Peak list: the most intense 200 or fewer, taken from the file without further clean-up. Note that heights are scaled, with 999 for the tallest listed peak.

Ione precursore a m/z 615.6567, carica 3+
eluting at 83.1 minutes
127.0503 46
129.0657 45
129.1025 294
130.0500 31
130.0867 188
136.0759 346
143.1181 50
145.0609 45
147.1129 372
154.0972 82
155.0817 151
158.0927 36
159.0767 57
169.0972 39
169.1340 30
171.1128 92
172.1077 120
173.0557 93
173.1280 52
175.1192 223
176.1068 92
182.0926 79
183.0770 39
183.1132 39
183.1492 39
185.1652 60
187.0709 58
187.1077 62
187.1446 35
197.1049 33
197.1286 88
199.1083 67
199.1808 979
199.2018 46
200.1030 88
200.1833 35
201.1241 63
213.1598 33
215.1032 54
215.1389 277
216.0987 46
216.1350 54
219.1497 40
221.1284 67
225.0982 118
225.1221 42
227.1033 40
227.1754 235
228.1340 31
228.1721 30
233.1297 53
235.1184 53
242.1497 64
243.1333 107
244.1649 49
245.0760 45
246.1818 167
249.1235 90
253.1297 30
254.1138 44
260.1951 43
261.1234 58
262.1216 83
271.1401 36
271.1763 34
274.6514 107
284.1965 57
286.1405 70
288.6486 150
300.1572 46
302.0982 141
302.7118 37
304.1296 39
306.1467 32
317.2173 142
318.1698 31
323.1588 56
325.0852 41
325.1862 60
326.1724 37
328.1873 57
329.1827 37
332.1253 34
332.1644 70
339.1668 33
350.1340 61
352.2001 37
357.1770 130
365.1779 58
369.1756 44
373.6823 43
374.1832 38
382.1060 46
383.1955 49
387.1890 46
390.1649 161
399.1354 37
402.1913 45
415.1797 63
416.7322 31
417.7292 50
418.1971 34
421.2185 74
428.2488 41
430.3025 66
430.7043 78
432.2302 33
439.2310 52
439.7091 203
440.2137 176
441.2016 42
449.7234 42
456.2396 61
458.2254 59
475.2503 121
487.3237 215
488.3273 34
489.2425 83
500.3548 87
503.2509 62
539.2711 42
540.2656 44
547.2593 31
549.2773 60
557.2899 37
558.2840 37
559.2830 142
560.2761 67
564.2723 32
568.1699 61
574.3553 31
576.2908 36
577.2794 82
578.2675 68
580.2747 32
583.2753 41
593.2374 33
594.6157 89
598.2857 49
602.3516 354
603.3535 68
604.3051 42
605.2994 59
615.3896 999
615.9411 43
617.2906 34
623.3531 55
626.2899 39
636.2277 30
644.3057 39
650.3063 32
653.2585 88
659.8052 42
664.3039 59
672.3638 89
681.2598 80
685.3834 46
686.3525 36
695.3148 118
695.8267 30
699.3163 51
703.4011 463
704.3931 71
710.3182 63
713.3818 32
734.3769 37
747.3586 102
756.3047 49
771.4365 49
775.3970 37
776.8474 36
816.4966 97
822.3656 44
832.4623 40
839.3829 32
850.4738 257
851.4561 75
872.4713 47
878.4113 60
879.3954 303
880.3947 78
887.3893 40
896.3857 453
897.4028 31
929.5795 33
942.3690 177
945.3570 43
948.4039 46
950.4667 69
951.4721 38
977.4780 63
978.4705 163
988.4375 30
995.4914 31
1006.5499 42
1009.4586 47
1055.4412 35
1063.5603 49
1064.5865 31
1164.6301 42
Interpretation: QAAVSHSTGGVFTN[+0.9840]GLAVK
Confidence: 99%
Elemental formula: C80H129N23O27 | Intensity explained: 32% | Cleavages seen: 12 of 18 | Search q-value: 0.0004 | Order not fixed by the main ion series: Q1-A2, V4-S7, T8-G9, G10-V11
Ion assignments: 129.1025 -> y1-H2O; 130.0867 -> y1-NH3; 147.1129 -> y1; 172.1077 -> a2; 182.0926 -> b2-H2O; 183.0770 -> b2-NH3; 200.1030 -> b2; 216.0987 -> internal-TGG; 228.1721 -> y2-H2O; 242.1497 -> internal-AAV; 244.1649 -> y5++; 246.1818 -> y2; 253.1297 -> b3-H2O; 254.1138 -> b3-NH3; 271.1401 -> b3; 284.1965 -> internal-LAV; 286.1405 -> internal-N[+0.9840]GL; 288.6486 -> b6-H2O++; 317.2173 -> y3; 329.1827 -> internal-AAVS; 332.1644 -> b7-H2O++; 352.2001 -> y7++; 357.1770 -> internal-N[+0.9840]GLA; 387.1890 -> internal-TN[+0.9840]GL; 416.7322 -> y8-H2O++; 430.3025 -> y4; 439.2310 -> b5-H2O; 439.7091 -> b10-H2O++; 440.2137 -> b10-H2O++ iso1; 487.3237 -> y5; 488.3273 -> y5 iso1; 489.2425 -> b11-H2O++; 576.2908 -> b6-H2O; 577.2794 -> b6-NH3; 602.3516 -> y6; 603.3535 -> y6 iso1; 664.3039 -> b7-NH3; 685.3834 -> y7-H2O; 686.3525 -> y14-NH3++; 703.4011 -> y7; 832.4623 -> y8-H2O; 850.4738 -> y8; 878.4113 -> b10-H2O; 879.3954 -> b10-NH3; 880.3947 -> b10-NH3 iso1; 977.4780 -> b11-H2O; 978.4705 -> b11-NH3; 995.4914 -> b11; 1006.5499 -> y10; 1164.6301 -> y12

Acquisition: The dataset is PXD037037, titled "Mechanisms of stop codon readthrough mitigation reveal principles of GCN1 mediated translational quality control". Species listed for the study: Caenorhabditis elegans and Homo sapiens. The digest was prepared with trypsin. Run on Q Exactive HF, fragmented with HCD.